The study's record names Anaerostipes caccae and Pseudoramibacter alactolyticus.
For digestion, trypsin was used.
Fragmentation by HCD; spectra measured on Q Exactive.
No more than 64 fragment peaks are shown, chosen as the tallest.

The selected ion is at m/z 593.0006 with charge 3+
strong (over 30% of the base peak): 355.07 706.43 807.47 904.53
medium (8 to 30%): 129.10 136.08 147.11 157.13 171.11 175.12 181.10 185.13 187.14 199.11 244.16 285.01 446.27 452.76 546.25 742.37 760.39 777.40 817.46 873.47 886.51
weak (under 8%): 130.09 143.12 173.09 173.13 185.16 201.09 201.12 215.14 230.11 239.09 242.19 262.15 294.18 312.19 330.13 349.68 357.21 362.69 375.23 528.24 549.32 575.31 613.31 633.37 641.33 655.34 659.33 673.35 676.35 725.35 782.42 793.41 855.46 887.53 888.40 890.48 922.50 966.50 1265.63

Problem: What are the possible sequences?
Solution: TLKDNTSIPTIFALSR (0.99)

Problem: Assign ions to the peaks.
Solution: 904.53 [y(8)]; 807.47 [y(7)]; 706.43 [y(6)]; 446.27 [y(4)]; 886.51 [y(8)-H2O]; 157.13 [AL-CO internal]; 452.76 [y(8)^2+]; 760.39 [b(7)]; 187.14 [a(2)]; 199.11 [PT internal]; 171.11 [PT-CO internal]; 185.13 [AL internal]; 873.47 [b(8)]; 175.12 [y(1)]; 742.37 [b(7)-H2O]; 181.10 [PT-H2O internal]; 673.35 [b(6)]; 215.14 [b(2)]; 173.13 [SI-CO internal]; 294.18 [IPT-H2O internal]; 855.46 [b(8)-H2O]; 201.12 [SI internal]; 375.23 [y(3)]; 312.19 [IPT internal]; 655.34 [b(6)-H2O]; 242.19 [LK internal]; 357.21 [LKD internal]; 262.15 [y(2)]

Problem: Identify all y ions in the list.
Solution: y1, y2, y3, y4, y6, y7 and y8.

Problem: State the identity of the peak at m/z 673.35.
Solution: m/z 673.35 is assigned as b(6), that is, the first 6 residues (TLKDNT), charge 1+.